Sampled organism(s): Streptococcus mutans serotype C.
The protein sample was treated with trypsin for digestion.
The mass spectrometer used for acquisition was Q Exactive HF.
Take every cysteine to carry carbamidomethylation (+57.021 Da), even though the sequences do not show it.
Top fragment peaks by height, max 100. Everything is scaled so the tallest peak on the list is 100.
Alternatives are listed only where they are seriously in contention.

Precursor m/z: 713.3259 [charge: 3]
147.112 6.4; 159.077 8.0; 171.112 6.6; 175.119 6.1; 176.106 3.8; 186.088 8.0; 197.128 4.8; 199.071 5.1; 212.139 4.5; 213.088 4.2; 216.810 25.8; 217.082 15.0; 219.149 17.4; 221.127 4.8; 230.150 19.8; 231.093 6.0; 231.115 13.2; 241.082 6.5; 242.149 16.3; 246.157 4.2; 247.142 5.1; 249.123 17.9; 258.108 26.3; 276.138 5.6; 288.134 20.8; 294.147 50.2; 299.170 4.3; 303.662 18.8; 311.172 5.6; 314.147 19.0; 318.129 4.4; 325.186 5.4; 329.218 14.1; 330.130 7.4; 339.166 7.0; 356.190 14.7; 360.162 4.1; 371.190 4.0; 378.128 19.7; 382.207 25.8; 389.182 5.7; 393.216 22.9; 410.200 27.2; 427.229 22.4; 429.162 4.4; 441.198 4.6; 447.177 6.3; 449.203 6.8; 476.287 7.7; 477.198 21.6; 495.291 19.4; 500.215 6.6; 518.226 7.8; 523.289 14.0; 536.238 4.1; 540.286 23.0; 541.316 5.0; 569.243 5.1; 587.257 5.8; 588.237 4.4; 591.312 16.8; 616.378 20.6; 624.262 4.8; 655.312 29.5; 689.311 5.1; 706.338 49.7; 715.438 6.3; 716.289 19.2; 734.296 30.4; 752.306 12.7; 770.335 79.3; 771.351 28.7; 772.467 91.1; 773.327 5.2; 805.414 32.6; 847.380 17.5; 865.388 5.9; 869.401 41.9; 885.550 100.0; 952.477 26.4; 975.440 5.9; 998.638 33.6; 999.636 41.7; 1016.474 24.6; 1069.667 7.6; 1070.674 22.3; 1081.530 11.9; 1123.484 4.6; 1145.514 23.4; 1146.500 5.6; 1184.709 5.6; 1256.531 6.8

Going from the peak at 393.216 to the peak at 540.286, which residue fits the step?
Peak-to-peak difference 147.070; matches phenylalanine (F), residue mass 147.068.

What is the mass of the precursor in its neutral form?
Computed: 2136.956 Da. Method: (m/z − 1.00728) × 3.

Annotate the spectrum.
y1 147.11
y2 294.15
y3 393.22
y4 540.29
y5 655.31
y6 770.34
y7 869.40
y8 1016.47
y9 1145.51
b2 159.08
b5 536.24
b7 752.31
b8 865.39
y2-CH4SO 230.15
y2-H2O 276.14
y3-CH4SO 329.22
y4-CH4SO 476.29
y5-CH4SO 591.31
y6-CH4SO 706.34
y8-CH4SO 952.48
y10-NH3 1256.53
b3-H2O 288.13
b4-H2O 389.18
b5-H2O 518.23
b7-H2O 734.30
b8-H2O 847.38
b9-H2O 975.44
int TES 318.13
int VDD 330.13
int EIQ 371.19
int DDF 378.13
int FVDD 477.20

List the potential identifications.
GTFTESEIQEFVDDFVM[Oxidation]K
ID confidence: high, 99%
Likely interfering peptide: LGANAILGVSIAVAR, charge 2, m/z 712.93; its peaks: b2 171.11, y1 175.12, b3 242.15, y2 246.16, b4 356.19, b5 427.23, y6 616.38, y8 772.47, y9 885.55, y10 998.64, y11 1069.67